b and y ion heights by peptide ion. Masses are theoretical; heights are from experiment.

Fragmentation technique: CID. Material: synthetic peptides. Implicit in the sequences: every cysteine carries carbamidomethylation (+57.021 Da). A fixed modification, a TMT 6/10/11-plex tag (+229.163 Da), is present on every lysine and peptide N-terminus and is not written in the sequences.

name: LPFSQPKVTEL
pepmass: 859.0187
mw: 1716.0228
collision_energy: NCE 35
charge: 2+
mz_array: [343.254, 440.307, 587.375, 628.892, 674.407, 678.426, 687.895, 728.950, 793.471, 802.466, 818.518, 915.571, 1043.630, 1130.662, 1277.730, 1374.783]
intensity_array: [36, 1, 4, 14, 6, 25, 19, 14, 59, 36, 2, 43, 4, 11, 2, 100]
annotation: ["b1", "b2", "b3", "b7²⁺", "b4", "b8²⁺", "y10²⁺", "b9²⁺", "b10²⁺", "b5", "y5", "y6", "y7", "y8", "y9", "y10"]

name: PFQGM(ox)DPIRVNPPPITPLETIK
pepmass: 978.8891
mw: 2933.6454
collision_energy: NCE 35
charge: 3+
mz_array: [376.276, 590.407, 602.350, 669.416, 717.942, 719.450, 750.895, 799.422, 896.474, 902.548, 921.434, 929.587, 953.016, 959.090, 1003.540, 1007.617, 1030.635, 1167.159, 1173.130, 1223.654, 1231.188, 1240.771, 1280.196, 1337.824, 1434.877, 1500.783]
intensity_array: [7, 5, 2, 5, 9, 5, 7, 5, 2, 2, 32, 11, 2, 9, 7, 100, 5, 2, 5, 2, 9, 2, 5, 5, 5, 5]
annotation: ["y1", "y3", "b3", "y10²⁺", "y11²⁺", "y4", "b11²⁺", "b12²⁺", "b14²⁺", "y14²⁺", "b6", "y6", "b15²⁺", "y15²⁺", "b16²⁺", "y16²⁺", "y7", "y19²⁺", "b19²⁺", "b20²⁺", "y20²⁺", "y9", "b21²⁺", "y10", "y11", "b11"]

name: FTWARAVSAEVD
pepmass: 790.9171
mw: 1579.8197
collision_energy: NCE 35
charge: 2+
mz_array: [377.239, 478.286, 481.774, 531.308, 574.824, 610.343, 664.366, 674.864, 724.398, 735.403, 846.432, 891.504, 917.469, 1061.609, 1103.548, 1204.596, 1219.678, 1348.721]
intensity_array: [4, 3, 1, 2, 6, 9, 3, 100, 39, 5, 2, 1, 2, 3, 4, 6, 2, 4]
annotation: ["b1", "b2", "b6²⁺", "b7²⁺", "b8²⁺", "b9²⁺", "b3", "b10²⁺", "b11²⁺", "b4", "y8", "b5", "y9", "b7", "y10", "y11", "b9", "b10"]

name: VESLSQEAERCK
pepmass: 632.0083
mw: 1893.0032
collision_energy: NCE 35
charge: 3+
mz_array: [188.642, 268.657, 329.239, 346.707, 376.276, 411.229, 446.747, 458.281, 511.269, 536.306, 545.313, 575.298, 618.814, 658.397, 675.356, 679.859, 692.407, 718.872, 745.429, 759.875, 783.393, 821.450, 873.488, 892.487, 1002.531, 1021.530, 1073.568, 1149.588, 1202.610, 1236.620]
intensity_array: [2, 1, 19, 38, 24, 3, 66, 31, 6, 57, 29, 4, 10, 35, 33, 14, 7, 78, 28, 11, 100, 2, 17, 5, 33, 3, 7, 2, 13, 3]
annotation: ["y1²⁺", "y2²⁺", "b1", "y3²⁺", "y1", "y4²⁺", "y5²⁺", "b2", "y6²⁺", "y2", "b3", "y7²⁺", "y8²⁺", "b4", "y9²⁺", "b10²⁺", "y3", "y10²⁺", "b5", "b11²⁺", "y11²⁺", "y4", "b6", "y5", "b7", "y6", "b8", "y7", "b9", "y8"]

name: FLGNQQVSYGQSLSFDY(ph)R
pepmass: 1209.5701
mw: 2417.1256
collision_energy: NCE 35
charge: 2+
mz_array: [377.239, 418.149, 490.323, 533.176, 547.344, 658.271, 661.387, 680.244, 701.787, 751.322, 767.276, 789.446, 815.351, 879.380, 880.360, 917.504, 936.402, 964.912, 967.392, 1016.573, 1021.454, 1095.451, 1103.605, 1152.472, 1266.668, 1315.535, 1323.689, 1402.568, 1451.748, 1501.636, 1538.780, 1629.694, 1651.864, 1738.896, 1757.753, 1871.796, 1885.965, 1928.818]
intensity_array: [20, 59, 24, 10, 10, 2, 19, 10, 5, 2, 46, 26, 6, 3, 17, 64, 4, 12, 55, 100, 13, 12, 51, 99, 34, 35, 21, 67, 42, 24, 17, 2, 36, 13, 2, 3, 10, 20]
annotation: ["b1", "y2", "b2", "y3", "b3", "y10²⁺", "b4", "y4", "y11²⁺", "y12²⁺", "y5", "b5", "y13²⁺", "y14²⁺", "y6", "b6", "y15²⁺", "y16²⁺", "y7", "b7", "y17²⁺", "y8", "b8", "y9", "b9", "y10", "b10", "y11", "b11", "y12", "b12", "y13", "b13", "b14", "y14", "y15", "b15", "y16"]

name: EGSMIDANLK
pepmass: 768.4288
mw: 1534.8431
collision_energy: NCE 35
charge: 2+
mz_array: [359.213, 376.276, 416.234, 489.360, 503.266, 603.403, 634.307, 674.440, 747.391, 789.467, 862.418, 902.551, 933.455, 1033.591, 1047.498, 1120.623, 1160.582, 1177.645]
intensity_array: [12, 19, 4, 13, 11, 10, 19, 98, 19, 22, 100, 13, 8, 8, 14, 5, 14, 19]
annotation: ["b1", "y1", "b2", "y2", "b3", "y3", "b4", "y4", "b5", "y5", "b6", "y6", "b7", "y7", "b8", "y8", "b9", "y9"]

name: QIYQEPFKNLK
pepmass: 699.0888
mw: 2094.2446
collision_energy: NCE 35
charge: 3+
mz_array: [358.229, 376.276, 471.313, 480.834, 489.360, 554.368, 603.403, 634.376, 667.416, 731.445, 746.932, 762.435, 803.953, 812.977, 860.495, 869.519, 891.477, 960.661, 1107.729, 1135.599, 1204.782, 1333.824]
intensity_array: [14, 10, 11, 6, 4, 1, 100, 7, 21, 9, 12, 10, 17, 32, 11, 32, 32, 13, 1, 2, 5, 1]
annotation: ["b1", "y1", "b2", "y4²⁺", "y2", "y5²⁺", "y3", "b3", "y7²⁺", "y8²⁺", "b8²⁺", "b4", "b9²⁺", "y9²⁺", "b10²⁺", "y10²⁺", "b5", "y4", "y5", "b7", "y6", "y7"]

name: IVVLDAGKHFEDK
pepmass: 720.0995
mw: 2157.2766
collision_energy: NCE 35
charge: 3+
mz_array: [343.254, 376.276, 442.323, 491.303, 541.391, 620.345, 627.913, 631.369, 654.475, 659.880, 695.398, 696.442, 752.912, 767.414, 769.502, 809.454, 834.498, 840.539, 858.988, 892.011, 897.561, 904.473, 908.522, 1254.819]
intensity_array: [11, 32, 11, 8, 10, 7, 11, 4, 6, 8, 100, 32, 6, 11, 50, 12, 10, 4, 14, 54, 2, 12, 39, 2]
annotation: ["b1", "y1", "b2", "y2", "b3", "y3", "b8²⁺", "y6²⁺", "b4", "y7²⁺", "y8²⁺", "b9²⁺", "y9²⁺", "y4", "b5", "y10²⁺", "b11²⁺", "b6", "y11²⁺", "b12²⁺", "b7", "y5", "y12²⁺", "b8"]

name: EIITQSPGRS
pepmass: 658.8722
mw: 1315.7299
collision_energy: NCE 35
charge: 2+
mz_array: [359.213, 416.225, 472.297, 479.769, 503.257, 585.381, 606.351, 631.316, 686.429, 732.363, 814.487, 845.448, 901.519, 958.532, 1055.593]
intensity_array: [35, 15, 30, 1, 9, 31, 100, 37, 11, 28, 21, 31, 40, 34, 3]
annotation: ["b1", "y4", "b2", "y9²⁺", "y5", "b3", "b9²⁺", "y6", "b4", "y7", "b5", "y8", "b6", "y9", "b8"]